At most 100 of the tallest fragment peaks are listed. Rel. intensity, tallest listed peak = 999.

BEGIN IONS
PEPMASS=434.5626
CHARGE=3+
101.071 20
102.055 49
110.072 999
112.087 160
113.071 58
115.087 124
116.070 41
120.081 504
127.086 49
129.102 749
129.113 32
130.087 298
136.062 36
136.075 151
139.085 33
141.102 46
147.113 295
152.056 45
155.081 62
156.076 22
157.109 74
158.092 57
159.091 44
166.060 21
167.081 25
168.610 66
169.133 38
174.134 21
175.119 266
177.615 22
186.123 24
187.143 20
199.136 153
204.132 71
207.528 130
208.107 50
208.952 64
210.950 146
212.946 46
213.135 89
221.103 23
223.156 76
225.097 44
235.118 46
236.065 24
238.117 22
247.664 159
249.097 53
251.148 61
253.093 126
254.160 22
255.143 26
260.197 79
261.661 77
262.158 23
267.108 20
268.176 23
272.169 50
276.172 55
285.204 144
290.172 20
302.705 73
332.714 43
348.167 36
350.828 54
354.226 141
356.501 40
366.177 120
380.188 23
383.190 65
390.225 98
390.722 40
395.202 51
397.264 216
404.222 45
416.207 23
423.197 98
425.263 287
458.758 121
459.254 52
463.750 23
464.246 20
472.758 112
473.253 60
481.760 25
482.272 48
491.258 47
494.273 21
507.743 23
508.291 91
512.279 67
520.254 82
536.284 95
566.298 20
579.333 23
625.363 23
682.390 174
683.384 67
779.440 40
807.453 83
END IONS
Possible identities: {"RKS(ph)APGLDHIK": "firm, 99%"}
Modified residues: phosphorylation on S3
Calculated monoisotopic mass: 1300.6653 Da
Precursor mass error: +0.5 ppm
Matched intensity: 48%
Bonds covered: 7 of 10
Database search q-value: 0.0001
Source protein: Zn(2)-C6 fungal-type domain-containing protein (NCU07675, Q7S9M6)
Protein's organism: Neurospora crassa
Measured neutral mass: 1300.666 Da
Order not fixed by the main ion series: R1-K2, S3-A4, D8-H9
Labelled peaks: 110.072 Imm-H, 129.102 y1-H2O, 130.087 y1-NH3, 147.113 y1, 425.263 b4-H3PO4, 682.390 y6, 112.087 Imm-R-NH3, 285.204 b2, 354.226 b3-H3PO4, 366.177 internal-LDH, 472.758 b9-H3PO4++, 423.197 internal-GLDH, 390.225 y7++, 213.135 b4-H3PO4++, 807.453 b8-H3PO4, 520.254 internal-PGLDH, 260.197 y2, 261.661 b5-H3PO4++, 512.279 y4, 383.190 internal-PGLD, 779.440 y7, 129.113 a1, 268.176 b2-NH3, 579.333 b6-H3PO4, 625.363 y5, 177.615 b3-H3PO4++, 494.273 y4-H2O, 290.172 b6-H3PO4++

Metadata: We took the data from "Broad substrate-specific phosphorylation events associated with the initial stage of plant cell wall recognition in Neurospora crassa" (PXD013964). In terms of species, the sample is from Neurospora crassa. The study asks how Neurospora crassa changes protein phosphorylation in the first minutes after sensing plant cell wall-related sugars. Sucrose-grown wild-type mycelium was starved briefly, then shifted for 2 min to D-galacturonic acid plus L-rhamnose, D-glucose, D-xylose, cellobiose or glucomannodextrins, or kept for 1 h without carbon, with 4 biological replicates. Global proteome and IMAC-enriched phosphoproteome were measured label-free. Recorded for this sample: strain: FGSC 2489; genotype: wild type; medium: Vogel's salts, pre-grown on 2% sucrose; treatment: D-glucose; dose: 2 mM; time: 2 minute; extract: IMAC phosphopeptide enrichment. The peptides result from digestion with trypsin. These spectra were measured on Q Exactive.